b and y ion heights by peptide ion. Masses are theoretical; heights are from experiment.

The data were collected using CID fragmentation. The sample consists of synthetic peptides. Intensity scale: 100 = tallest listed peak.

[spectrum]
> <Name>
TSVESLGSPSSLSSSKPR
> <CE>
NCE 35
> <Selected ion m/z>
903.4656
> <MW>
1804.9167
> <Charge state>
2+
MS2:
272.172, 4.0 y2+
400.267, 2.0 y3+
417.198, 2.0 b4+
487.299, 3.0 y4+
504.230, 1.0 b5+
523.285, 2.0 y10++
574.331, 6.0 y5+
595.312, 3.0 y12++
617.314, 2.0 b6+
651.854, 5.0 y13++
661.363, 17.0 y6+
695.370, 16.0 y14++
759.892, 14.0 y15++
761.368, 3.0 b8+
774.447, 8.0 y7+
809.426, 9.0 y16++
852.942, 2.0 y17++
858.420, 2.0 b9+
861.479, 7.0 y8+
948.511, 5.0 y9+
1045.564, 100.0 y10+
1132.596, 30.0 y11+
1145.568, 1.0 b12+
1189.617, 79.0 y12+
1302.701, 13.0 y13+
1389.733, 13.0 y14+
1518.776, 4.0 y15+
1534.760, 4.0 b16+

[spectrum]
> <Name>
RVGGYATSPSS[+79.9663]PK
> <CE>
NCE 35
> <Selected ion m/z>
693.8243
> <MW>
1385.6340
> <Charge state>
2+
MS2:
244.166, 65.0 y2+
256.177, 9.0 b2+
313.198, 13.0 b3+
341.644, 4.0 y6++
353.188, 1.0 b7++
370.220, 7.0 b4+
392.168, 2.0 y7++
411.164, 10.0 y3+
427.686, 3.0 y8++
445.230, 2.0 b9++
488.746, 2.0 b10++
498.196, 12.0 y4+
509.218, 2.0 y9++
533.283, 22.0 b5+
537.729, 2.0 y10++
566.240, 9.0 y11++
572.245, 4.0 b11++
595.249, 100.0 y5+
604.320, 28.0 b6+
615.774, 11.0 y12++
620.772, 31.0 b12++
682.281, 22.0 y6+
705.368, 35.0 b7+
783.328, 16.0 y7+
792.400, 97.0 b8+
854.366, 13.0 y8+
889.453, 24.0 b9+
976.485, 16.0 b10+
1017.429, 4.0 y9+
1074.450, 5.0 y10+
1131.472, 4.0 y11+
1143.483, 6.0 b11+
1230.540, 5.0 y12+
1240.536, 4.0 b12+

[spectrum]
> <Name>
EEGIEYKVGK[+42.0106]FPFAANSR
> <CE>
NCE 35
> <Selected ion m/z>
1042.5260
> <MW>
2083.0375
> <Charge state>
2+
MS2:
376.194, 3.0 y3+
429.198, 5.0 b4+
447.231, 6.0 y4+
503.248, 1.0 b9++
518.268, 4.0 y5+
540.285, 7.0 y9++
558.241, 3.0 b5+
618.330, 7.0 y11++
661.835, 1.0 b11++
665.337, 3.0 y6+
682.378, 7.0 y12++
710.361, 3.0 b12++
721.304, 4.0 b6+
762.389, 61.0 y7+
763.909, 28.0 y13++
783.896, 3.0 b13++
819.414, 6.0 b14++
828.431, 8.0 y14++
849.399, 5.0 b7+
854.933, 3.0 b15++
884.973, 16.0 y15++
909.458, 55.0 y8+
911.954, 9.0 b16++
913.483, 39.0 y16++
948.467, 22.0 b8+
955.470, 6.0 b17++
978.005, 29.0 y17++
1005.489, 11.0 b9+
1079.563, 16.0 y9+
1136.585, 100.0 y10+
1175.594, 15.0 b10+
1235.653, 61.0 y11+
1322.663, 15.0 b11+
1363.748, 24.0 y12+
1419.715, 2.0 b12+
1526.811, 14.0 y13+
1566.784, 2.0 b13+
1637.821, 4.0 b14+
1655.854, 7.0 y14+
1708.858, 5.0 b15+
1822.901, 3.0 b16+
1909.933, 2.0 b17+

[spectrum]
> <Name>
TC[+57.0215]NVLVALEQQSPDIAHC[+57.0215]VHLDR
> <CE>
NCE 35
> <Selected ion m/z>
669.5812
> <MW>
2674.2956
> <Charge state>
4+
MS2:
262.086, 5.0 b2+
374.194, 1.0 y9+++
376.129, 2.0 b3+
403.230, 1.0 y3+
444.887, 3.0 y11+++
468.727, 3.0 y7++
473.898, 4.0 y12+++
475.197, 11.0 b4+
504.246, 3.0 y8++
516.584, 3.0 y13+++
540.289, 3.0 y4+
559.271, 14.0 y14+++
560.788, 10.0 y9++
588.281, 9.0 b5+
602.285, 9.0 y15+++
618.301, 3.0 y10++
639.357, 2.0 y5+
639.979, 25.0 y16+++
687.349, 27.0 b6+
696.681, 9.0 y18+++
710.344, 100.0 y12++
734.376, 22.0 y19+++
758.387, 27.0 b7+
767.399, 4.0 y20+++
774.373, 52.0 y13++
799.388, 7.0 y6+
805.413, 15.0 y21+++
838.402, 42.0 y14++
858.757, 2.0 y22+++
871.471, 13.0 b8+
902.923, 41.0 y15++
936.447, 2.0 y7+
959.465, 8.0 y16++
994.984, 9.0 y17++
1000.513, 6.0 b9+
1007.484, 1.0 y8+
1044.518, 4.0 y18++
1101.060, 2.0 y19++
1128.572, 1.0 b10+